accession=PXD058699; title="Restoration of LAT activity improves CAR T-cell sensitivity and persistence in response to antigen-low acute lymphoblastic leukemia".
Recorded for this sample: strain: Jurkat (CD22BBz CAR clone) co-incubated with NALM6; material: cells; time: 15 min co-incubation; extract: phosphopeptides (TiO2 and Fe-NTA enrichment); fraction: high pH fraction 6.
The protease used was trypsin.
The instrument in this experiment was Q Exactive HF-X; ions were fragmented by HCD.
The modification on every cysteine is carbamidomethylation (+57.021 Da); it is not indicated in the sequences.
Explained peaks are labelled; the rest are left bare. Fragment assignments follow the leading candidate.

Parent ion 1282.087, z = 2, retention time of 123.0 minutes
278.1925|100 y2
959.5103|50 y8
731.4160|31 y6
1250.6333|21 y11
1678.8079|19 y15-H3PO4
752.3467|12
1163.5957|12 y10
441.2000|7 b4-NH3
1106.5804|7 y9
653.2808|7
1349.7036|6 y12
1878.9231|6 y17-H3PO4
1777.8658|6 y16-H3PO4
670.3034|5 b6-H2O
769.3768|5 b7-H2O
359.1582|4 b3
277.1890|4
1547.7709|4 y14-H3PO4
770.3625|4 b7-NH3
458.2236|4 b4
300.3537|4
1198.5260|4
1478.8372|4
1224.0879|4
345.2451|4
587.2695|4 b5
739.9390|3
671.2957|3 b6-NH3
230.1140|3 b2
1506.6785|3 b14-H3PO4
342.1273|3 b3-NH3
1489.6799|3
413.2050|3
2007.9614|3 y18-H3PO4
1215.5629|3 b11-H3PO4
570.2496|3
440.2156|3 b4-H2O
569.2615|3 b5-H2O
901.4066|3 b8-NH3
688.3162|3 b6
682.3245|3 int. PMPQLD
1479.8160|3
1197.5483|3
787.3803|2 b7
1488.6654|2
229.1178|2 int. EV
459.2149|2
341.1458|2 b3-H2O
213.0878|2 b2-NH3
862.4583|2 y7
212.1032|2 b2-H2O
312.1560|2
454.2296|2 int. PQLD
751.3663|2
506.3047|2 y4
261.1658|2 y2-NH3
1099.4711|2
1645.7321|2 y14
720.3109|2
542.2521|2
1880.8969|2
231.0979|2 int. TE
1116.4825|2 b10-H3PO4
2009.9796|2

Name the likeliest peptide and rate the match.
QTEVETVMS(ph)EVSGFPMPQLDPR(+6)
How sure: near certain
Alternative assignments: none

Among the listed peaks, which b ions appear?
b2, b3, b4, b5, b6 and b7.

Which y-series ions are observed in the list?
y2, y4, y6, y7, y8, y9, y10, y11, y12 and y14.

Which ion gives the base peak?
m/z 278.1925 represents y2, namely the last 2 residues (PR), charge 1+.